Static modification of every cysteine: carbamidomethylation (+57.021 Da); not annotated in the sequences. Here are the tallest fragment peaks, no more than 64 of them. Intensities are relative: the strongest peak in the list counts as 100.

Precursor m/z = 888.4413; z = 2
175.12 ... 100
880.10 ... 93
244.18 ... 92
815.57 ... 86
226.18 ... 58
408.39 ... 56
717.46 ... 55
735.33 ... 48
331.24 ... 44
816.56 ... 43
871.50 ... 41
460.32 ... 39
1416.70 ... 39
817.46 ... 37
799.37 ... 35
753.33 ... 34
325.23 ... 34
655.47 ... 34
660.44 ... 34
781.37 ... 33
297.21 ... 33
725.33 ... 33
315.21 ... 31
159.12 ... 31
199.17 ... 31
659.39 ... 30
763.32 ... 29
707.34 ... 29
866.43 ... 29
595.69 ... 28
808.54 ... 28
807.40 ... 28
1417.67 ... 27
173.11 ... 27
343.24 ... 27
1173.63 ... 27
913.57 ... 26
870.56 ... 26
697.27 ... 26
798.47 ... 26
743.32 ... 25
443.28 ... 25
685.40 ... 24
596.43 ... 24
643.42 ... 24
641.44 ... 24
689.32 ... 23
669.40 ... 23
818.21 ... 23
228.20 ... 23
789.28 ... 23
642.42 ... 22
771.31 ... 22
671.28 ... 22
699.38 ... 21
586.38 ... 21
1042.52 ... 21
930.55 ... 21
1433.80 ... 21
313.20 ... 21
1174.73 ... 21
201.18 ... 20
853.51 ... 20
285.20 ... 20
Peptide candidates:
1) AATVNEMEDLLEERR - 0.99
Modifications: none
Monoisotopic mass: 1774.8520 Da
Error: +9.1 ppm
Explained intensity: 45%
Cleavages seen: 9 of 14
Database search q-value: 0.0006
Stretches of unproven order: A1-T3, M7-E8, L10-E12
Assigned peaks: 175.12: y1 | 244.18: b3 | 815.57: y6 | 226.18: b3-H2O | 717.46: b7 or y11²⁺ | 331.24: y2 | 816.56: y6 isotope | 460.32: y3 | 325.23: b4-H2O | 660.44: y10²⁺ | 315.21: a4 | 808.54: y13-H2O²⁺ | 343.24: b4 | 1173.63: y9-NH3 | 913.57: y7-NH3 | 798.47: y6-NH3 | 443.28: y3-NH3 | 685.40: y5-NH3 | 689.32: a7 | 699.38: b7-H2O | 586.38: b6 | 1042.52: y8-NH3 | 930.55: y7 | 1433.80: y11 | 313.20: y2-H2O | 1174.73: y9-NH3 isotope

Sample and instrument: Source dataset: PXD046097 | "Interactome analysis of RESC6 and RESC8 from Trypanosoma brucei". In terms of species, the sample is from Trypanosoma brucei. Conditions of this sample: strain: procyclic form 29-13; material: mitochondrial extract; extract: streptavidin pulldown of biotinylated proteins; genotype: RESC8-TurboID, RESC14 RNAi. Proteolysis: trypsin. Setup: Orbitrap Fusion Lumos, HCD. Expect fragment mass errors of up to 0.5 m/z.